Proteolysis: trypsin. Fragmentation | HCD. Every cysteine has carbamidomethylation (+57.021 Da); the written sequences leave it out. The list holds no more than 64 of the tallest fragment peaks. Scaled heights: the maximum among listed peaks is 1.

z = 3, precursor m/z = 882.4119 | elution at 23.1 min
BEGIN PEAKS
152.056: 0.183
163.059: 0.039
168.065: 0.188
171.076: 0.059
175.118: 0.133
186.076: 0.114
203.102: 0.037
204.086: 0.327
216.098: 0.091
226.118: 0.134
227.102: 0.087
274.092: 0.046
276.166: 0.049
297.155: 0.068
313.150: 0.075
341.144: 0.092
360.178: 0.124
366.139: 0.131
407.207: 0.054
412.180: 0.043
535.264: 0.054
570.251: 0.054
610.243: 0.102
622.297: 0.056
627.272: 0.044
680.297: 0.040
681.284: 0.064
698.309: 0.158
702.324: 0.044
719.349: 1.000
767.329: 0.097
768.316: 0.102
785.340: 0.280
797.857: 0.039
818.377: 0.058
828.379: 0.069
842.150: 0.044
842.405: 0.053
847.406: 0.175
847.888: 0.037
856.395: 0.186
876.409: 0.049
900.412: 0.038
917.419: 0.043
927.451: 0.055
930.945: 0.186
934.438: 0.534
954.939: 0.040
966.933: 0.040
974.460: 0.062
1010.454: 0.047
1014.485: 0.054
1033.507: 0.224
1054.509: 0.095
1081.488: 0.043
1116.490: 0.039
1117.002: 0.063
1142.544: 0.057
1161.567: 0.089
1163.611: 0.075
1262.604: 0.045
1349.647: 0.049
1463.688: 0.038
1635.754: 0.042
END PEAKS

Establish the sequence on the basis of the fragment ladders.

The precursor ion (m/z 882.4119, charge 3+) has a neutral mass of 2644.214 Da.

y-ion ladder, read starting at the C-terminus, from H2O plus a proton (19.018):
y1 175.118: +156.100 = R
y2 276.166: +101.048 = T
y3 407.207: +131.041 = M
y(n) 535.264: +128.057 = a mass that would fit Q, or A + G
y(n) 622.297: +87.033 = S
y(n) 719.349: +97.052 = P
y(n) 847.406: +128.057 = Q
y(n) 934.438: +87.032 = S
y(n) 1033.507: +99.069 = V
y(n) 1161.567: +128.060 = Q
y(n) 1262.604: +101.037 = T
y(n) 1349.647: +87.043 = S
y(n) 1463.688: +114.041 = N
From the last y ion to the intact peptide (MH+): 1181.53 = a stretch of undetermined residues

With a proton (1.007) as the starting point, the b ladder from the N-terminus reads:
b2 216.098: +215.091 = a mass that would fit N + T, or Q + S
b3 313.150: +97.052 = P
b(n) 627.272: +314.122 = a mass that would fit Q + W
b(n) 698.309: +71.037 = A
b(n) 785.340: +87.031 = S
b(n) 1010.454: +225.114 = a mass that would fit P + Q
b(n) 1081.488: +71.034 = A

Between the cleavages of b 1081.488 and y 1463.688, by the precursor mass: 101.05 = T

Putting the steps together: {215.091}P{314.122}AS{225.114}ATNSTQVSQPS{128.057}MTR. This is not a full sequence.

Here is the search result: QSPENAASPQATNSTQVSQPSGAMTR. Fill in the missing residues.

215.091: QS, 215.091 by calculation
314.122: ENA, 314.123 by calculation
225.114: PQ, 225.111 by calculation
128.057: GA, 128.059 by calculation
Its calculated mass is 2644.215 Da, and the precursor gives 2644.214.

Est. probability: 99%
Peak assignments: 719.35 y7; 934.44 y9; 785.34 b8; 1033.51 y10; 930.95 y18²⁺; 847.41 y8; 698.31 b7; 226.12 int. PQ; 175.12 y1; 360.18 y7²⁺; 768.32 b8-NH3; 610.24 b6-NH3; 767.33 b8-H2O; 341.14 int. PEN; 216.10 b2; 1161.57 y11; 227.10 int. PE; 313.15 b3; 297.16 int. PQA; 681.28 b7-NH3; 974.46 y19²⁺; 622.30 y6; 407.21 y3; 570.25 int. PENAAS; 535.26 y5; 876.41 precursor-H2O³⁺; 1349.65 y13; 276.17 y2; 1010.45 b10; 1262.60 y12; 627.27 b6; 702.32 y7-NH3; 412.18 int. PENA; 917.42 y9-NH3; 1081.49 b11; 680.30 b7-H2O; 1463.69 y14